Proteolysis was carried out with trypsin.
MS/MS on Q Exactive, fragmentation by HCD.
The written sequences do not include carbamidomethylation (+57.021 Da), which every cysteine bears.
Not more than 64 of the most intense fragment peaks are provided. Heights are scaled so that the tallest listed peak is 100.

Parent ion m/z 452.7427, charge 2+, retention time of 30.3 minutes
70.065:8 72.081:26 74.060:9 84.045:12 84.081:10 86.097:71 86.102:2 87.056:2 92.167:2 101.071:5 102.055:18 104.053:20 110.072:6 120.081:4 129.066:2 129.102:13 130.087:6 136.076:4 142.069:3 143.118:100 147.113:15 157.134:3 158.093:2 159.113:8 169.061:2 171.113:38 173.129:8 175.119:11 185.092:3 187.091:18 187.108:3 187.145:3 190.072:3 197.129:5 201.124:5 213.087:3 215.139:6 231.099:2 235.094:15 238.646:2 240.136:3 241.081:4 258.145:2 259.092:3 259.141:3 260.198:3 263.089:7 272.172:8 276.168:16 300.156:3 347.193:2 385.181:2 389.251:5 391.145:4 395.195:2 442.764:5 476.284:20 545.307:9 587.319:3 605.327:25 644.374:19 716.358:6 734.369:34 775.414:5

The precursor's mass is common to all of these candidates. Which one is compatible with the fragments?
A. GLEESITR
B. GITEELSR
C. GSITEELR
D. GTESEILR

Which one? A, GLEESITR. Matching b and y ions: 9 for A, 3 for B, 2 for C and 1 for D.

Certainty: 99%
Explained peaks: 74.06: Imm-T, 84.05: Imm-E-H2O, 86.10: Imm-L/I, 102.06: Imm-E, 143.12: a2, 158.09: y1-NH3, 171.11: b2, 173.13: int(SI-CO), 175.12: y1, 187.15: int(IT-CO), 197.13: int(IT-H2O), 201.12: int(SI), 215.14: int(IT), 231.10: int(EE-CO), 238.65: y4(2+), 241.08: int(EE-H2O), 259.09: int(EE), 259.14: y2-NH3, 276.17: y2, 300.16: b3, 389.25: y3, 476.28: y4, 587.32: y5-H2O, 605.33: y5, 716.36: y6-H2O, 734.37: y6